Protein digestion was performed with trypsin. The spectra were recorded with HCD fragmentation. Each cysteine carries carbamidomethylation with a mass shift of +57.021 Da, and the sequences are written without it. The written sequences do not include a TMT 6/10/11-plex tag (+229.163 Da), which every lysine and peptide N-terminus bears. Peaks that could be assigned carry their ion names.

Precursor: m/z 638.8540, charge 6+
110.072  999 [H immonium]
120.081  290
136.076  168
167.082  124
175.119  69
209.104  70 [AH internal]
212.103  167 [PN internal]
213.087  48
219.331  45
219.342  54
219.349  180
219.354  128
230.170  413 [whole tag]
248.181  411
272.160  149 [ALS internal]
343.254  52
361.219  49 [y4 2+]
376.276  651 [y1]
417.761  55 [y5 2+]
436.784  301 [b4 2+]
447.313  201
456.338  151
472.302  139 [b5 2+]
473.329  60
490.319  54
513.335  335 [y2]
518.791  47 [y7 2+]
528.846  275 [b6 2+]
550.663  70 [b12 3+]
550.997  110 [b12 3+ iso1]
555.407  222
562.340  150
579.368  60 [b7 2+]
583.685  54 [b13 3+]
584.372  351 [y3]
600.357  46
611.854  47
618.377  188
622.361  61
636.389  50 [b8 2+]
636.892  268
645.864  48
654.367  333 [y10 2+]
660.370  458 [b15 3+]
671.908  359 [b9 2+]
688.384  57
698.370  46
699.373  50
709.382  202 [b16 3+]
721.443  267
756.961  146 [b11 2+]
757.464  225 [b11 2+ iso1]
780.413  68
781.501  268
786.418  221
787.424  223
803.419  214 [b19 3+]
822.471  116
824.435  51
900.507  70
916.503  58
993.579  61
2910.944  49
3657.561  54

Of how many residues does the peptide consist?
Its length is 30 residues.

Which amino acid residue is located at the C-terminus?
Lysine, written K.

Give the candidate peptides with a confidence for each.
1. KVADALTNAVAHVDDM(ox)PNALSALSDLHAHK: near certain, 98%

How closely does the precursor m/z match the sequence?
Calculation gives m/z 638.8508, hence an error of +5.1 ppm.